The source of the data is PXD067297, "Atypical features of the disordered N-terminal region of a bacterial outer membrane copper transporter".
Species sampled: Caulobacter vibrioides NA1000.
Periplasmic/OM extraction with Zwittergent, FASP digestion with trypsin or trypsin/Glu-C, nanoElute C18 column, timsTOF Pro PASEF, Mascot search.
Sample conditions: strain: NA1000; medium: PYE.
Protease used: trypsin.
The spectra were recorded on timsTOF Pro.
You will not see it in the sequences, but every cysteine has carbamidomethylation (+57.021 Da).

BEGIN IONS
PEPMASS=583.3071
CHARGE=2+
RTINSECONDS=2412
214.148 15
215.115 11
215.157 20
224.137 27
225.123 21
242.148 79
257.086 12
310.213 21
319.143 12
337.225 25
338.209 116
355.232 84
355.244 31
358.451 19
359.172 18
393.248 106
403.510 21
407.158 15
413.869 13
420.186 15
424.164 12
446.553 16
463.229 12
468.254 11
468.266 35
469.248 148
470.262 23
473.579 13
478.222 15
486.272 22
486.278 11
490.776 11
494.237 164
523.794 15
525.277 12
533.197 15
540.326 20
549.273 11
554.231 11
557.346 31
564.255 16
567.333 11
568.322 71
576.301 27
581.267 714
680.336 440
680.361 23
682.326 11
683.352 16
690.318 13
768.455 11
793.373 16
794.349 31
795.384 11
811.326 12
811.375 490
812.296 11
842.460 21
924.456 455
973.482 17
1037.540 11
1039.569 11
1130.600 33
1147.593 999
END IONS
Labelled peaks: 494.237: y4; 581.267: y5; 680.336: y6; 811.375: y7; 924.456: y8; 1037.540: y9; 242.148: b2; 355.232: b3; 486.272: b4; 420.186: y3-NH3; 793.373: y7-H2O; 794.349: y7-NH3; 224.137: b2-H2O; 225.123: b2-NH3; 337.225: b3-H2O; 338.209: b3-NH3; 468.266: b4-H2O; 469.248: b4-NH3; 567.333: b5-H2O; 568.322: b5-NH3; 973.482: b9-H2O; 407.158: int SGFD
Peptide candidates: {"QLLMVSGFDR": "99%"}
PTMs: none | Calculated monoisotopic mass: 1164.5961 Da | Precursor mass error: +3.0 ppm | Matched intensity: 63% | Bond coverage: 6 of 9 | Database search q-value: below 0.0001 | Organism: Caulobacter vibrioides